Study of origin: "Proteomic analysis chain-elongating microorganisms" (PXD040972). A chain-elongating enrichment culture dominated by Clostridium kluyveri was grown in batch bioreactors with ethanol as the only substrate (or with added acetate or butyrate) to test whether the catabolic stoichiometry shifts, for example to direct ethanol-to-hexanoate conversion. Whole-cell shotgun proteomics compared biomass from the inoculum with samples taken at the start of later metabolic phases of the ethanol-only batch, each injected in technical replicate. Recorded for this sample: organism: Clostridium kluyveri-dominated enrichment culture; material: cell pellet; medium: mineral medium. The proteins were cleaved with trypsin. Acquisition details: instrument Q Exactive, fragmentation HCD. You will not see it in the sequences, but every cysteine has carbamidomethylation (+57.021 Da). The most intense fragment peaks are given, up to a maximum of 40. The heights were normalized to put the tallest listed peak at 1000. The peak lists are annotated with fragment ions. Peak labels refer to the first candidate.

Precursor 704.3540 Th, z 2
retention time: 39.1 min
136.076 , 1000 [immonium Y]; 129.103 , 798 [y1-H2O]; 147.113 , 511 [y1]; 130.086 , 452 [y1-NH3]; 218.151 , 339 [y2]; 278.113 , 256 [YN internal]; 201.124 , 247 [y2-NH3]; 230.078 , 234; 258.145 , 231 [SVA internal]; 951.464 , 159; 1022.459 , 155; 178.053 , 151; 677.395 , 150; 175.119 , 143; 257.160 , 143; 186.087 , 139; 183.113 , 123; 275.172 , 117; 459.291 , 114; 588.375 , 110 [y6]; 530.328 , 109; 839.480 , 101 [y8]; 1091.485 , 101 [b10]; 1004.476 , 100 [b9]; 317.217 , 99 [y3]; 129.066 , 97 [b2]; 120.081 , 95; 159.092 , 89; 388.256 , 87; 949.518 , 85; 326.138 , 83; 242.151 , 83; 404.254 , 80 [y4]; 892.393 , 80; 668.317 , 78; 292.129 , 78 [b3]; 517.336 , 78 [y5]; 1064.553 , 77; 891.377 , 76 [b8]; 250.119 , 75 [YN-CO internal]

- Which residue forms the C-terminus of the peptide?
  Lysine, symbol K.

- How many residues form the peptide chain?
  It contains 13 residues.

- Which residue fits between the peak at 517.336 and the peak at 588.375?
  The gap equals 71.039 and corresponds to alanine (A), which has a residue mass of 71.037.

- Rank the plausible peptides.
  GAYNYNHALSVAK
Posterior probability: 99%

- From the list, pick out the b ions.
  b2, b3, b8, b9 and b10.

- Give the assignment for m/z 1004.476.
  The annotation at m/z 1004.476 is b9, which stands for the first 9 residues (GAYNYNHAL), charge 1+.